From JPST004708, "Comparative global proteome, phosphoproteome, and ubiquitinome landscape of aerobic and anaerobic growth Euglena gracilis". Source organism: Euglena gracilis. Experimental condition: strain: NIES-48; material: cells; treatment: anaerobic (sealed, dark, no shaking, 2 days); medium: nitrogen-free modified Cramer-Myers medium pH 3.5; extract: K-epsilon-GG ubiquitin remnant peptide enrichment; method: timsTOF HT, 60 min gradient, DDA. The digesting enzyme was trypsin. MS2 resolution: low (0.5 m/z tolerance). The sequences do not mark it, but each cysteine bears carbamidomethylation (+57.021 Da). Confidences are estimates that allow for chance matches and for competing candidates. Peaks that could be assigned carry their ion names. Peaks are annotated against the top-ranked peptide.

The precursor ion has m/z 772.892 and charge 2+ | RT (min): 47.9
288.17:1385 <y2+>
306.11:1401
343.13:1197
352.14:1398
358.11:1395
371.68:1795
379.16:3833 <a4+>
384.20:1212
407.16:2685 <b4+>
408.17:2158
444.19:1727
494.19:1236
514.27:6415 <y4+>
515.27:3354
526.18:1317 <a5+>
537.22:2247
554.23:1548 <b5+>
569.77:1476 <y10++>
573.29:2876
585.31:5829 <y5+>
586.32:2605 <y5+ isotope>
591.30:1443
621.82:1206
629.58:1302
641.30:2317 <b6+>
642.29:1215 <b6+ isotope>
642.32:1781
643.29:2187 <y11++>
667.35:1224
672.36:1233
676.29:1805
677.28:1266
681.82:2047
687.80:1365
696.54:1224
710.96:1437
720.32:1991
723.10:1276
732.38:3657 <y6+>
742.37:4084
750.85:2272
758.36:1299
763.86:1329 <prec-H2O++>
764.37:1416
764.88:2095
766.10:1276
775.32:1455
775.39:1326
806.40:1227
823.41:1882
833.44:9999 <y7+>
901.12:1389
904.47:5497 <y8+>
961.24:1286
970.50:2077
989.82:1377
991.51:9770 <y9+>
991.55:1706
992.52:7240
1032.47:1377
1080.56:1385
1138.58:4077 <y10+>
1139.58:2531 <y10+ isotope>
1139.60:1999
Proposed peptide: TTGFFSATFAPELR (prob. 0.99)
Modified residues: none
Theoretical neutral mass: 1543.7671 Da
Share of listed intensity explained: 46%
Observed mass: 1543.769 Da